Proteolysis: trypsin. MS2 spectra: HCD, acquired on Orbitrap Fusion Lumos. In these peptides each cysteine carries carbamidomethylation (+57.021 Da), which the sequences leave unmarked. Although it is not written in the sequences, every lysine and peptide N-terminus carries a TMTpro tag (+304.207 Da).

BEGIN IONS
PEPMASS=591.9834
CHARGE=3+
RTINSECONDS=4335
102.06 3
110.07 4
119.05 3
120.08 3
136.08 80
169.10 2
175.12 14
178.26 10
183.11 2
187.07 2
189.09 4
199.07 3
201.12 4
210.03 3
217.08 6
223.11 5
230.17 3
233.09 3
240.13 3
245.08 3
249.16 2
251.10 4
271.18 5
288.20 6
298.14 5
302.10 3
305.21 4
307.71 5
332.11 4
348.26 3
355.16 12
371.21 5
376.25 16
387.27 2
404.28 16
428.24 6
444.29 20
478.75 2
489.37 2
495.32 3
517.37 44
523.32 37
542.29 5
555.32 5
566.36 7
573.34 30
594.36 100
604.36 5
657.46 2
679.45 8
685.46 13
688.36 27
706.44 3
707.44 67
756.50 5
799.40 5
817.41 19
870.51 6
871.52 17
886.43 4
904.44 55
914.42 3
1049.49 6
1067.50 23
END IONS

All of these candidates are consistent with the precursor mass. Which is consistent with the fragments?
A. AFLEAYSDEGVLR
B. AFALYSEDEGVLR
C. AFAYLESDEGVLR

B.

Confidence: 0.99
Matched peaks: 175.12 y1+, 288.20 y2+, 387.27 y3+, 444.29 y4+, 573.34 y5+, 688.36 y6+, 817.41 y7+, 904.44 y8+, 1067.50 y9+, 376.25 b1+, 523.32 b2+, 594.36 b3+, 707.44 b4+, 870.51 b5+, 271.18 y2-NH3+, 555.32 y5-H2O+, 799.40 y7-H2O+, 886.43 y8-H2O+, 1049.49 y9-H2O+, 348.26 a1+, 495.32 a2+, 566.36 a3+, 679.45 a4+, 187.07 EG internal, 189.09 SE-CO internal, 199.07 SE-H2O internal, 217.08 SE internal, 223.11 YS-CO internal, 233.09 YS-H2O internal, 245.08 ED internal, 251.10 YS internal, 302.10 DEG internal, 332.11 SED internal, 102.06 imm(E), 120.08 imm(F), 136.08 imm(Y), 305.21 whole tag